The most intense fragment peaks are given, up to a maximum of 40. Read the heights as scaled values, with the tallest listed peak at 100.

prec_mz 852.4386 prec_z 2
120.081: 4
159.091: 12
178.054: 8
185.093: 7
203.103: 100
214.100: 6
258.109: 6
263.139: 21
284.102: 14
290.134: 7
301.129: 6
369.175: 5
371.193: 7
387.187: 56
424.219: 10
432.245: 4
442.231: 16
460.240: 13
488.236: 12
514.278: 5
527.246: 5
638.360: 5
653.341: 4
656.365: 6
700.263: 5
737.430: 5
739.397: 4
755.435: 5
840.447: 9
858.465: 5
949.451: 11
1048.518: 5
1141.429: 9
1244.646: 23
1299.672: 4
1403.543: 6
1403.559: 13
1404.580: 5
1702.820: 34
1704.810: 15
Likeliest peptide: TSSLAPVVGTTTTTPSPS [90%]
Chemical formula: C72H122N18O29; Theoretical neutral mass: 1702.8625 Da; Precursor error: +0.1 ppm; Matched intensity: 60%; Backbone bonds with an ion: 7 of 17; Source protein: Proline-rich protein PRCC (PRCC, Q92733); Location: 226-243; Species: Homo sapiens
Assignments: {"y2 +PS": 203.103, "y3 +S": 290.134, "y4 +P": 387.187, "y5 +T": 488.236, "y10": 949.451, "y11 +V": 1048.518, "y13 +PV": 1244.646, "b5": 460.240, "b7 +PV": 656.365, "b8 +V": 755.435, "y2-H2O": 185.093, "y4-H2O": 369.175, "b3-H2O": 258.109, "b4-H2O": 371.193, "b5-H2O": 442.231, "b7-H2O": 638.360, "b8-H2O": 737.430, "b14-H2O": 1299.672, "a5": 432.245}

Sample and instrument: The sample analysed here came from Homo sapiens. Conditions of this sample: strain: HEK293T; material: cell lysate immunoprecipitate; genotype: overexpression of tagged ZMYND8, ubiquitin and SPOP. The digest was prepared with trypsin. Data were collected on LTQ Orbitrap Elite. Peaks come from MaxQuant's processed lists, in which most multiply charged fragments are given as 1+.